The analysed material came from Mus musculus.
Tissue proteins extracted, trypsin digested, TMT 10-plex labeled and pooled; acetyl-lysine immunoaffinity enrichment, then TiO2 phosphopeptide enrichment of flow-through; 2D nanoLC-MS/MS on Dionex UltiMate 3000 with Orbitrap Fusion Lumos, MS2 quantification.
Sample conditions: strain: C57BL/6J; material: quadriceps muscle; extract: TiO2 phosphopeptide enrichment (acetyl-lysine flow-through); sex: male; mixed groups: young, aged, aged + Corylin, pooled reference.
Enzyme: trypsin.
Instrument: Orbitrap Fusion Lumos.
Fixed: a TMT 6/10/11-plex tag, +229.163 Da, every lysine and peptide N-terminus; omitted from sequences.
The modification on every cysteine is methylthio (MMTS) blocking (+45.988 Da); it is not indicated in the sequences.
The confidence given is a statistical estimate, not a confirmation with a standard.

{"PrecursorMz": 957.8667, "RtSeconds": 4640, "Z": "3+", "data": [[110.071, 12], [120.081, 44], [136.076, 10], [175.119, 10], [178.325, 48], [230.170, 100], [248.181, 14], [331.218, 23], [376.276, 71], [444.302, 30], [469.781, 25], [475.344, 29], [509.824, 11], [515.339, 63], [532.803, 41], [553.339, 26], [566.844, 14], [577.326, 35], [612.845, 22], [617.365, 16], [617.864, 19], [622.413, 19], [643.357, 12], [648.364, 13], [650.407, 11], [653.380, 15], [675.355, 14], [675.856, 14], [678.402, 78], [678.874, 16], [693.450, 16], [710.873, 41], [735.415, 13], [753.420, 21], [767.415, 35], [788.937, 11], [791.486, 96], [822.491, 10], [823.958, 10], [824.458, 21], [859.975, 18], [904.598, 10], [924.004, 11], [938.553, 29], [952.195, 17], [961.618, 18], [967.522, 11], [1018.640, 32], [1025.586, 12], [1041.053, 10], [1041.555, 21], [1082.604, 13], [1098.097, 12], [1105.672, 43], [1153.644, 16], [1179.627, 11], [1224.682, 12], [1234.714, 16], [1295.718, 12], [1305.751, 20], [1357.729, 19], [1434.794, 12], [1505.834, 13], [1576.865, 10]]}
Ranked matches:
1. TLAYLFSGAAAAAEAESGGGGGKK - 0.99
Modified residues: only the fixed ones
Molecular formula: C119[13C]12H210N29[15N]3O39
Precursor error: +1.3 ppm
Explained intensity: 66%
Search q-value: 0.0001
Organism: Mus musculus
Measured neutral mass: 2870.578 Da
Order not fixed by the main ion series: G20-K23
Labelled peaks: 120.081 imm. F, 136.076 imm. Y, 230.170 whole tag, 331.218 b1, 376.276 y1, 444.302 b2, 509.824 y7^2, 515.339 b3, 553.339 y8^2, 617.864 y9^2, 650.407 a4, 653.380 y10^2, 678.402 b4, 753.420 y12^2, 788.937 y13^2, 791.486 b5, 824.458 y14^2, 859.975 y15^2, 904.598 y5, 924.004 y17^2, 938.553 b6, 952.195 p-17^3, 961.618 y6, 967.522 y18^2, 1018.640 y7, 1025.586 b7, 1041.053 y19^2, 1041.555 y19^2 iso1, 1082.604 b8, 1105.672 y8, 1153.644 b9, 1224.682 b10, 1234.714 y9, 1295.718 b11, 1305.751 y10, 1434.794 y11, 1505.834 y12, 1576.865 y13